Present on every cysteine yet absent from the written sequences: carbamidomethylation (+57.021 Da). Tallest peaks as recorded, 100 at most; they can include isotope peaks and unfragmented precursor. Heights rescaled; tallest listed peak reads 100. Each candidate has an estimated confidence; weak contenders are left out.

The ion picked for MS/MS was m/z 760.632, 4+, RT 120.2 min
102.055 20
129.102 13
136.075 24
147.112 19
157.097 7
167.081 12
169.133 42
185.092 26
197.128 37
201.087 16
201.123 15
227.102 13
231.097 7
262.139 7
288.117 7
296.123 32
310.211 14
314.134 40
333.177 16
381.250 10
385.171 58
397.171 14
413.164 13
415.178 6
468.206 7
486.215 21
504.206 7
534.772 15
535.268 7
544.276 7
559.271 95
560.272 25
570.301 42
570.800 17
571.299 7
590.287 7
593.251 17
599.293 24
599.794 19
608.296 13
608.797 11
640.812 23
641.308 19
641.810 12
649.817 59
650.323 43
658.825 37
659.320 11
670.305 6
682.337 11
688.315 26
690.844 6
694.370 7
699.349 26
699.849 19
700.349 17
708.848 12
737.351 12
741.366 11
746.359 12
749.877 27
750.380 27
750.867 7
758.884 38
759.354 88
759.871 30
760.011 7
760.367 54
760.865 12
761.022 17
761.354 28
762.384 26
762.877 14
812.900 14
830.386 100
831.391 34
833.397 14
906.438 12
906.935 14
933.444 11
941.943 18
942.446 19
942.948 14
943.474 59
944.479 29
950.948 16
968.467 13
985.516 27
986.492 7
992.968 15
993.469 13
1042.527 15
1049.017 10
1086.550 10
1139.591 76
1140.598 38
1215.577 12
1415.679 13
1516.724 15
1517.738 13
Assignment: QLQRTETGATETVTPSEAPVLAAEPEADK
Confidence: almost certain, 99%
Alternatives: none found
Calculated mass: 3038.5044 Da
Explained intensity: 73%
Bonds covered: 16 of 28
Source protein: Thioredoxin domain-containing protein 5 (TXNDC5, Q8NBS9)
Location: 293-321
Observed mass: 3038.499 Da
Residues whose order the peaks leave open: Q1-L2, Q3-A9, P15-A18, P25-E26
Assigned peaks: 147.112 is y1, 262.139 is y2, 333.177 is y3, 559.271 is y5, 688.315 is y6, 830.386 is y8, 943.474 is y9, 1042.527 is y10, 1139.591 is y11, 570.301 is y11(2+), 762.384 is y15(2+), 812.900 is y16(2+), 933.444 is y27(3+), 700.349 is y27(4+), 985.516 is b9, 1086.550 is b10, 1215.577 is b11, 608.296 is b11(2+), 658.825 is b12(2+), 758.884 is b14(2+), 950.948 is b18(2+), 1049.017 is b20(2+), 129.102 is y1-H2O, 670.305 is y6-H2O, 968.467 is b9-NH3, 534.772 is b10-H2O(2+), 599.293 is b11-H2O(2+), 649.817 is b12-H2O(2+), 699.349 is b13-H2O(2+), 749.877 is b14-H2O(2+), 906.438 is b17-H2O(2+), 941.943 is b18-H2O(2+), 157.097 is internal PS-CO, 167.081 is internal PS-H2O, 169.133 is internal PV-CO, 185.092 is internal PS, 197.128 is internal PV, 201.087 is internal EA, 201.123 is internal TV, 227.102 is internal EP, 231.097 is internal TE, 288.117 is internal ETG, 296.123 is internal PSE-H2O, 310.211 is internal PVL, 314.134 is internal PSE, 381.250 is internal APVL, 385.171 is internal PSEA, 413.164 is internal PEAD, 415.178 is internal TPSE, 102.055 is E immonium, 535.268 is b10-H2O(2+)+i, 560.272 is y5+i, 570.800 is y11(2+)+i, 571.299 is y11(2+)+2i, 599.794 is b11-H2O(2+)+i, 608.797 is b11(2+)+i, 650.323 is b12-H2O(2+)+i, 699.849 is b13-H2O(2+)+i, 750.380 is b14-H2O(2+)+i, 831.391 is y8+i, 906.935 is b17-H2O(2+)+i, 942.446 is b18-H2O(2+)+i, 942.948 is b18-H2O(2+)+2i, 944.479 is y9+i, 1140.598 is y11+i

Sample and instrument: The sample comes from Homo sapiens. Experimental condition: material: colorectal tissue, microdissected cells (FFPE); clinical group: normal mucosa. Fragmentation: HCD.